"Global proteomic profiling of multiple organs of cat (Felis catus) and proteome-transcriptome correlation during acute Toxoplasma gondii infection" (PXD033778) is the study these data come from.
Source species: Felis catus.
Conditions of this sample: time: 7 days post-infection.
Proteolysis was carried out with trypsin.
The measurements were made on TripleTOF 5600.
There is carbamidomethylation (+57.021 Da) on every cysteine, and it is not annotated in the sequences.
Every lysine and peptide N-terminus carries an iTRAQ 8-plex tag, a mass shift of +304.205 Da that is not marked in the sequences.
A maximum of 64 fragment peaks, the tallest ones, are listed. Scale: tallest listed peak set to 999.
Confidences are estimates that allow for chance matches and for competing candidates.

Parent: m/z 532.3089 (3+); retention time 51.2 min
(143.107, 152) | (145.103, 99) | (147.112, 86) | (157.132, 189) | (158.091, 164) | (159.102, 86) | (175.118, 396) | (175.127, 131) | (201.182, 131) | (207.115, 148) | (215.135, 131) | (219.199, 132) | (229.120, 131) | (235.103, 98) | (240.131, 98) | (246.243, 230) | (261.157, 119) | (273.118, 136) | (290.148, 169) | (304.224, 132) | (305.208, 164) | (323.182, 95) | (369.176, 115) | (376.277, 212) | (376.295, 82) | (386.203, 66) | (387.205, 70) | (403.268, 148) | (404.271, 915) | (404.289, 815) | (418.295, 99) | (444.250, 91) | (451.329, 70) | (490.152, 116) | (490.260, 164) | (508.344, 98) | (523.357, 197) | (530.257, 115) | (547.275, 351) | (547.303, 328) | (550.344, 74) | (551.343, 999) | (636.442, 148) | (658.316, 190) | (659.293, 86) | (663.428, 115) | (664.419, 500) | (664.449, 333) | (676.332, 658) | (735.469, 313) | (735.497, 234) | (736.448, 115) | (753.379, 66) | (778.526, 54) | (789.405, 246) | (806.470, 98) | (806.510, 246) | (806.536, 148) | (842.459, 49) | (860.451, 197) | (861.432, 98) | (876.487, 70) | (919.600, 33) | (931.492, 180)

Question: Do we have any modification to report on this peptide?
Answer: None to report.

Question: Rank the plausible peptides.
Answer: VFLAALEGSLDR
Confidence in the match: 99%

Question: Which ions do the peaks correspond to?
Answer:
ion	m/z
y1	175.118
y2	290.148
y4	490.260
y5	547.275
y6	676.332
y7	789.405
y8	860.451
y9	931.492
b1	404.289
b2	551.343
b4	735.469
b5	806.510
b6	919.600
y1-NH3	158.091
y2-NH3	273.118
y3-NH3	386.203
y5-NH3	530.257
y6-H2O	658.316
y6-NH3	659.293
a2	523.357
a3	636.442
int LD	229.120

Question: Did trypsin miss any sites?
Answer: No.

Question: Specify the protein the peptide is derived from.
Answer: Mitsugumin-53 (TRIM72, A0ABI7Z196), residues 181 to 192.

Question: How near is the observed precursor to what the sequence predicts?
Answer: Theoretical m/z = 532.3084, thus error = +1.0 ppm.

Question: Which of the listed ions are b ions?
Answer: b1, b2, b4, b5 and b6.